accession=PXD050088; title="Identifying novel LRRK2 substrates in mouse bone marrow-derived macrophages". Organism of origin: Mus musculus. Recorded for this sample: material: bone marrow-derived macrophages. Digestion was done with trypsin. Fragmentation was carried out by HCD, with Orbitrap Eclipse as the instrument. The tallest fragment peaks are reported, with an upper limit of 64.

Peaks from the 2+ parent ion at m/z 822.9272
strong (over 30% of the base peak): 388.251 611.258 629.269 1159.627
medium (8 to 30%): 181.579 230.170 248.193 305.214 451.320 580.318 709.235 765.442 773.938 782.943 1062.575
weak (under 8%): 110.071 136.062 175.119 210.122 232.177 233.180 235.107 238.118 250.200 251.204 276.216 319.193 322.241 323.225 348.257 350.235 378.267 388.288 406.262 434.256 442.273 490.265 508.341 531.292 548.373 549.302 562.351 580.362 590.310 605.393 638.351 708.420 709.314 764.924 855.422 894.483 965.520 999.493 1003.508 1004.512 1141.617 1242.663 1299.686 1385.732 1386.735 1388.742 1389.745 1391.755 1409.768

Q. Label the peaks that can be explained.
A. y8 1159.63 | prec-H3PO4++ 773.94 | y1 451.32 | tag ion 305.21 | y7 1062.58 | y4 765.44 | y8++ 580.32 | y2 580.36 | y6 965.52 | y8-H2O 1141.62 | y5 894.48 | y2-H2O 562.35 | y3 708.42

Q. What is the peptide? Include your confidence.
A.
1. [TMTpro]-T[Phospho]PPAEGQEK[TMTpro], very high